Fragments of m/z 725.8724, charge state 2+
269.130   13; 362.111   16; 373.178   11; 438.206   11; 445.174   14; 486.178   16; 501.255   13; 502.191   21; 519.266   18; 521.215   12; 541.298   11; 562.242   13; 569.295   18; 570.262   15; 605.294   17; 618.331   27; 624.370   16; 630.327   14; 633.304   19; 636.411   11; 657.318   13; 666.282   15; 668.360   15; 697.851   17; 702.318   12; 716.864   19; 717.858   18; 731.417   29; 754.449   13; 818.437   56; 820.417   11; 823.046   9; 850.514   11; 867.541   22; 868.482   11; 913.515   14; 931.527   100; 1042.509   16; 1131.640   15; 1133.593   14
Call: GM[Oxidation]DSLLSIVQM[Oxidation]PK (99%)
Modifications: oxidation on M2 and oxidation on M11
Molecular formula: C61H107N15O21S2
Theoretical neutral mass: 1449.7207 Da
Cleavages seen: 6 of 12
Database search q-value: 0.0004
Measured neutral mass: 1449.730 Da
Order not fixed by the main ion series: G1-D3, S4-L5, Q10-K13
Peak identities:
519.266: y4
618.331: y5
731.417: y6
818.437: y7
931.527: y8
1131.640: y10
754.449: y7-CH4SO
913.515: y8-H2O
502.191: b5-H2O
569.295: b6-CH4SO
702.318: b7-H2O
868.482: b9-CH4SO
1042.509: b10-H2O
716.864: parent-H2O++

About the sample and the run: The study asks how the small protein TsrA represses the type III secretion system 2 regulator VtrB in Vibrio parahaemolyticus. His-tagged TsrA on Ni-NTA beads was incubated with bacterial lysate, and a co-purifying band of about 17 kDa was cut from an SDS-PAGE gel and identified by LC-MS/MS. TsrA-His6 immobilised on Ni-NTA beads and incubated with V. parahaemolyticus lysate; bound proteins separated by SDS-PAGE, Coomassie stained, ~17 kDa band excised for LC-MS/MS protein identification. Sample conditions: organism: Vibrio parahaemolyticus; strain: RIMD2210633. Protein digestion was performed with trypsin.